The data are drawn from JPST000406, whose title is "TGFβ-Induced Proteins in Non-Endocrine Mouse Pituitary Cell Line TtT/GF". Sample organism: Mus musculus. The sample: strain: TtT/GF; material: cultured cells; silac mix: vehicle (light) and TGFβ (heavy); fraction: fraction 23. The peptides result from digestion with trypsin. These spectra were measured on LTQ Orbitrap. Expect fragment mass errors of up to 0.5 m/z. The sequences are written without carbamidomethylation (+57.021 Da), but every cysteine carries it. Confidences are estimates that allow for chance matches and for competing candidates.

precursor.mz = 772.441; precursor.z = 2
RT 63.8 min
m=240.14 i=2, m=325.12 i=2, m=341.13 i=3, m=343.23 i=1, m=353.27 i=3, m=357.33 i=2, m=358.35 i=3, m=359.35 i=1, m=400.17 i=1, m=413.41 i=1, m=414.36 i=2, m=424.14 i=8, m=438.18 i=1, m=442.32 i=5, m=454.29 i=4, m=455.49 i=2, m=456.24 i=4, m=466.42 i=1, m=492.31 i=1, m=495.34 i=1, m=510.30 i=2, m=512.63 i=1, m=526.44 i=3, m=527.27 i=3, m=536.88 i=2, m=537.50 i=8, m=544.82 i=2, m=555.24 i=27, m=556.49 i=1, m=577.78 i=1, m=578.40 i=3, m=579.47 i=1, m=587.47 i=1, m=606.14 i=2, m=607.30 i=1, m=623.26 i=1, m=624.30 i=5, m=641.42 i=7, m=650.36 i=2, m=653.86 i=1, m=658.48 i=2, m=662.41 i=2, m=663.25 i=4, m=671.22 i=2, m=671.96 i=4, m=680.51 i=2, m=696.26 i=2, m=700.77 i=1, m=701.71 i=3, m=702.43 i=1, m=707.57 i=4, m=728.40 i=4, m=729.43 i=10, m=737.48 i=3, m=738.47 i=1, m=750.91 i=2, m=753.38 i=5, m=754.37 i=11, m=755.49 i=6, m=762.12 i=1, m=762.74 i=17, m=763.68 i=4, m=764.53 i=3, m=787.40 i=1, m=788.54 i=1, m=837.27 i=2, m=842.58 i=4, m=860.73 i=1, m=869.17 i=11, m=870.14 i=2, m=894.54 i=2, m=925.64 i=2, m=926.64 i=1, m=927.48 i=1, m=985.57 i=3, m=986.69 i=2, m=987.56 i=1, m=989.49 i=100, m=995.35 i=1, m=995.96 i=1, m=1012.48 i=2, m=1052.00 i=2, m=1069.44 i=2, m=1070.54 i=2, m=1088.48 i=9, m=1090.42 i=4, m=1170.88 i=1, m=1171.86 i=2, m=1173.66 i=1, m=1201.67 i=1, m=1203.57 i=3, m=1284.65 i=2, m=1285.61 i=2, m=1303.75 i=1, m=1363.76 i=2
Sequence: AISALVPQGGPVLCR(+6)
How sure: firm
Share of listed intensity explained: 45%; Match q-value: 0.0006; From protein: Metastasis-associated protein MTA1 (Mta1, Q8K4B0); Species: Mus musculus; Order taken from the database: A1-I2, S3-L5, P7-G9, G10-V12, C14-R15
Peaks accounted for: 341.13 y2, 454.29 y3, 707.57 y6, 989.49 y9, 1088.48 y10, 680.51 y13^2, 456.24 b5, 555.24 b6, 837.27 b9, 1090.42 b12, 1203.57 b13, 1070.54 y10-H2O, 537.50 b6-H2O, 624.30 a7